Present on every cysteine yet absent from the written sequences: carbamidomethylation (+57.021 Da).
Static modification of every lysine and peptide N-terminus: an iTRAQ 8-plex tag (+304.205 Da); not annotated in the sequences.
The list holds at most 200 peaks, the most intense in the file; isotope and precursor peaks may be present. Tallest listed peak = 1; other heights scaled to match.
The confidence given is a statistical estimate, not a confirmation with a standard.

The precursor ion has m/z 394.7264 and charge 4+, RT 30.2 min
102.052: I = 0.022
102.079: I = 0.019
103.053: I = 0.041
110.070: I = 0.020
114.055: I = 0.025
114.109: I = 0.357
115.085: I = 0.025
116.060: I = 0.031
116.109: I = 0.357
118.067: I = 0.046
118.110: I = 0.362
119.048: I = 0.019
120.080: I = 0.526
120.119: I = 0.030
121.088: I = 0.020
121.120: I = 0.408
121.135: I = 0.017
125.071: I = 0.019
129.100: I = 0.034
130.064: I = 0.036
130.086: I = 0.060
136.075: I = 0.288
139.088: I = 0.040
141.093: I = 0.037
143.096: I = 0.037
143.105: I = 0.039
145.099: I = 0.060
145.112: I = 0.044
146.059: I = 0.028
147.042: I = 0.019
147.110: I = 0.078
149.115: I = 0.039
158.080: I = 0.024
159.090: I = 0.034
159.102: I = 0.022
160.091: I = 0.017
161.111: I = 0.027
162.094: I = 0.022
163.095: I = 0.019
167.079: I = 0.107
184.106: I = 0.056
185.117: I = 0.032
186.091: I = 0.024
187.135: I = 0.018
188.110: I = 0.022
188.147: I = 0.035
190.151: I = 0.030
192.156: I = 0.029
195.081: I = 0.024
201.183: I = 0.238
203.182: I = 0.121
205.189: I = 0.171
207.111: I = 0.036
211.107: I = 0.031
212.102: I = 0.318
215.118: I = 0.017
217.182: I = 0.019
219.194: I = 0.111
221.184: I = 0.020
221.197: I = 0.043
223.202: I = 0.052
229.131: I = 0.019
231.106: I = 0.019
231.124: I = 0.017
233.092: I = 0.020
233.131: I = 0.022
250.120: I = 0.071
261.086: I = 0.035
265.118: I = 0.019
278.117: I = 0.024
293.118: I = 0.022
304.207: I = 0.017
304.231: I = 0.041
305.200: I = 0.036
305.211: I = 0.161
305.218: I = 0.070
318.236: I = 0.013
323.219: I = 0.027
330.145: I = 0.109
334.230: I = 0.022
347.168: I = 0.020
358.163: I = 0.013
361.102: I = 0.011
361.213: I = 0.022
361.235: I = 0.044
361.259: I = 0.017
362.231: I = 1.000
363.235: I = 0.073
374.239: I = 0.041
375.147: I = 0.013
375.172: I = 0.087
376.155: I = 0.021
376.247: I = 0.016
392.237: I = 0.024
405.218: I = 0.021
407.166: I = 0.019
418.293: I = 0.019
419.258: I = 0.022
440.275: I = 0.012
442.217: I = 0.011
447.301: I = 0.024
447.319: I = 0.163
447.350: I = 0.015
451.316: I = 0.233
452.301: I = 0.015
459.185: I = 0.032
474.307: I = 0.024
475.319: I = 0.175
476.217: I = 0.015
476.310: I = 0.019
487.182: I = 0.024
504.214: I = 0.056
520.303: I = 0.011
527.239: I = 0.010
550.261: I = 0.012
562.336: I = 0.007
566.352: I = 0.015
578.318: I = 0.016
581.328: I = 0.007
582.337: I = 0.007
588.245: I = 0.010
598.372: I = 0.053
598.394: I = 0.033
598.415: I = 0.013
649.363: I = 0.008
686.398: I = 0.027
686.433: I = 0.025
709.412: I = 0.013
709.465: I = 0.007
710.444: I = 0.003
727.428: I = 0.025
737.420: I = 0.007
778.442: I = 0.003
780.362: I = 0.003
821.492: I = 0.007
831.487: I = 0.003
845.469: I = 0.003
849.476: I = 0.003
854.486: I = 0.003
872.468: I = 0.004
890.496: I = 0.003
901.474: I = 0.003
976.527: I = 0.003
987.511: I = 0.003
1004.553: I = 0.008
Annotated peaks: 114.109 [reporter], 116.109 [reporter], 118.110 [reporter], 120.119 [reporter], 121.120 [reporter], 136.075 [imm. Y], 305.211 [cleaved tag], 362.231 [b1], 363.235 [b1 M+1], 447.319 [a2], 451.316 [y1], 475.319 [b2], 598.394 [y2], 709.412 [y3-H2O], 727.428 [y3], 849.476 [b5], 872.468 [y4-H2O], 890.496 [y4], 987.511 [y5-NH3], 1004.553 [y5]
Best candidate: GIPNYEFK
Probability correct: 95%
Chemical formula: C60[13C]14H114N16[15N]2O19
Precursor mass error: -9.7 ppm
Precursor neutral mass: 1574.876 Da

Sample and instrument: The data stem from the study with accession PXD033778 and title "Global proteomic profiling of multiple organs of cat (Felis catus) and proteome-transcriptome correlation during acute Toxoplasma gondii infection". Origin (species): Felis catus. Experimental condition: time: 7 days post-infection. Proteins were cut into peptides with trypsin. Tandem mass spectra were obtained on TripleTOF 5600.